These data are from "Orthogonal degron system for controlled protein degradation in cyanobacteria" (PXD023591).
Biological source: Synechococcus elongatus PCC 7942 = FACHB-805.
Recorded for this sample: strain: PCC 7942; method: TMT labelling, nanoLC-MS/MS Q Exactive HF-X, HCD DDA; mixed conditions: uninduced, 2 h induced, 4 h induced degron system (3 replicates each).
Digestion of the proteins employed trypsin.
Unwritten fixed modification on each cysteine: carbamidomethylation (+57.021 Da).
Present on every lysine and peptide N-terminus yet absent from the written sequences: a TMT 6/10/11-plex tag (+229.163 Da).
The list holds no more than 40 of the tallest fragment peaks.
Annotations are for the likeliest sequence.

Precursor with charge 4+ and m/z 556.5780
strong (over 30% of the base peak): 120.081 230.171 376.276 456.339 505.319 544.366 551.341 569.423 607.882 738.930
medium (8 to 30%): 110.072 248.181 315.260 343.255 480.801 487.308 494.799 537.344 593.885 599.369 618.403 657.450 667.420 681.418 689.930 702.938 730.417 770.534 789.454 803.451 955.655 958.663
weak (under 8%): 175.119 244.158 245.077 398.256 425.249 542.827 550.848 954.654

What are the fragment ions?
376.276 = y(1)+ +K; 505.319 = y(2)+ +E; 618.403 = y(3)+ +I; 494.799 = b(6)++; 551.341 = b(7)++ +I; 607.882 = b(8)++ +L; 681.418 = b(9)++ +F; 738.930 = b(10)++ +D; 803.451 = b(11)++ +E; 487.308 = y(2)-H2O+; 244.158 = y(2)-H2O++; 730.417 = y(4)-NH3+; 542.827 = b(7)-NH3++; 599.369 = b(8)-NH3++; 245.077 = internal DE; 120.081 = immonium F; 230.171 = tag ion

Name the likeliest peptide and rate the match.
RRPYSVILFDEIEK (0.99)

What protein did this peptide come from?
Chaperone protein ClpB 1 (clpB1, P53533), residues 674 to 687 (not unique: other genes encoding it, 1).